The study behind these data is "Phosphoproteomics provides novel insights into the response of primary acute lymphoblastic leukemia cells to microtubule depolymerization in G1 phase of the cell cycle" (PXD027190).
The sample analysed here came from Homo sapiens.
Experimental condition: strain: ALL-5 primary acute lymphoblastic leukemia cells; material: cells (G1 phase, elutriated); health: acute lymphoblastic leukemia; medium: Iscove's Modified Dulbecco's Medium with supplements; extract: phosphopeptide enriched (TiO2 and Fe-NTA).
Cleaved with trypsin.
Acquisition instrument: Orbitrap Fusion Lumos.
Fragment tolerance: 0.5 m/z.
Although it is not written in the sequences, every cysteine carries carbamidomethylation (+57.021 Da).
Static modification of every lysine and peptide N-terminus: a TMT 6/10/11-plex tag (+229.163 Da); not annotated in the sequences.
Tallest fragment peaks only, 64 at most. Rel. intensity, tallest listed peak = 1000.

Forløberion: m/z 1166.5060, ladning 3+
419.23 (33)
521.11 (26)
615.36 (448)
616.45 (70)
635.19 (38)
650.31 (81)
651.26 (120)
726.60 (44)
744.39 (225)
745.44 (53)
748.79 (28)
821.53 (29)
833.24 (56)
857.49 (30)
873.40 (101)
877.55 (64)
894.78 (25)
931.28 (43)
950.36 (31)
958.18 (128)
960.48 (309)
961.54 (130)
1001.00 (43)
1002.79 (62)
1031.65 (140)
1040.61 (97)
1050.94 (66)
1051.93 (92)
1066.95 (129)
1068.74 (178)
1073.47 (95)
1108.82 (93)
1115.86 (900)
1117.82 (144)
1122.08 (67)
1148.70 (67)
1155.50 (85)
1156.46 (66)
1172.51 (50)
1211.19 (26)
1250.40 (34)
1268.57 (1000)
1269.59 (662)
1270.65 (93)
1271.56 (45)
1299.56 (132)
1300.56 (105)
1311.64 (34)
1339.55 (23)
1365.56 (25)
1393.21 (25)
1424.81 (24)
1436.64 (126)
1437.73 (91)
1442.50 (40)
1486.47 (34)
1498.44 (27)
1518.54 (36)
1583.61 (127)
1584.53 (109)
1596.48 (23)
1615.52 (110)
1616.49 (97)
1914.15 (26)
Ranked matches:
  YEEPEYDIPAFGFDS[Phospho]EPELSEEPVEDR, 0.99
Mods: phosphorylation on S15; Molecular formula: C150[13C]4H219N31[15N]O59P; Calculated monoisotopic mass: 3496.4962 Da; Intensity explained: 67%; Cleavages seen: 15 of 26; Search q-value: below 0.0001; Protein's organism: Homo sapiens
Fragment matches: 1268.57 -> b8; 1115.86 -> y19++; 615.36 -> y5; 960.48 -> y8; 744.39 -> y6; 1031.65 -> y17++; 1299.56 -> y11; 961.54 -> y8 13C; 1066.95 -> y18++; 958.18 -> y16++; 1583.61 -> b11; 1436.64 -> b10; 651.26 -> b3; 1584.53 -> b11 13C; 1300.56 -> y11 13C; 873.40 -> y7; 1040.61 -> b6; 1073.47 -> y9; 1437.73 -> b10 13C; 1155.50 -> b7; 650.31 -> y11++; 616.45 -> y5 13C; 1148.70 -> b17++; 1156.46 -> b7 13C; 1050.94 -> b16-H3PO4++; 745.44 -> y6 13C; 419.23 -> y3; 1393.21 -> b22-H3PO4++; 1365.56 -> b9